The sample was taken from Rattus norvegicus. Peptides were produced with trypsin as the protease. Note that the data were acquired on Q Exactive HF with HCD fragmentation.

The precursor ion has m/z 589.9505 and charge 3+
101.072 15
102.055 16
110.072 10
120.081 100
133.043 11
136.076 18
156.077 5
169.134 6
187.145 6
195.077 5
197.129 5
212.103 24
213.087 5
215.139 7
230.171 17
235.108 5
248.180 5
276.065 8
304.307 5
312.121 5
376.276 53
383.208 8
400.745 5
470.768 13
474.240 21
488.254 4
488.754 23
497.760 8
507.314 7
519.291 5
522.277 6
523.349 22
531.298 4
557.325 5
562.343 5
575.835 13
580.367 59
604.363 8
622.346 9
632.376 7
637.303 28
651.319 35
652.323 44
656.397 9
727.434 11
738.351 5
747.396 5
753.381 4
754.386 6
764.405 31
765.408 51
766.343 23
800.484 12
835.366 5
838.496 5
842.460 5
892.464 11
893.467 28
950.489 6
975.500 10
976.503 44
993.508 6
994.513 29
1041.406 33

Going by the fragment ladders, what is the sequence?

Precursor (3+) at m/z 589.9505: neutral mass 1766.830 Da.

The y-ion series, read from the C-terminus, with a start of 19.018 (water plus a proton):
y1 376.276: +357.258 = K(+229.16)
y2 523.349: +147.073 = F
y3 580.367: +57.018 = G
y4 727.434: +147.067 = F
y5 842.460: +115.026 = D
How far from the last y ion to MH+? 925.38 = a gap, left open

b series from the N-terminal end, starting value H+ (1.007):
b2 474.240: +473.233 = a gap (could be D + E, or M(+15.99) + P, after taking off the terminal +229.16, in either order)
b3 637.303: +163.063 = Y
b4 766.343: +129.040 = E
b6 1041.406: +275.063 = a gap (could be C(+57.02) + D, in either order)

The complement of y 842.460 lies 160.04 from b 766.343: C(+57.02)

These steps get as far as <gap 473.233>YEC[Carbamidomethyl]DFGFK[TMT6plex], leaving the gaps open.

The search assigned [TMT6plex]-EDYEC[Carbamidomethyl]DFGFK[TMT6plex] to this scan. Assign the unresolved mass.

[TMT6plex]-ED weighs 473.232, for the gap of 473.233.
Whole peptide: calculated 1766.823 Da, measured 1766.830.

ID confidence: 0.99
Annotation: 120.08 (F immonium) | 580.37 (y3) | 376.28 (y1) | 1041.41 (b6) | 637.30 (b3) | 766.34 (b4) | 523.35 (y2) | 474.24 (b2) | 136.08 (Y immonium) | 230.17 (intact tag) | 102.06 (E immonium) | 133.04 (C(cam) immonium) | 727.43 (y4) | 738.35 (a4) | 842.46 (y5)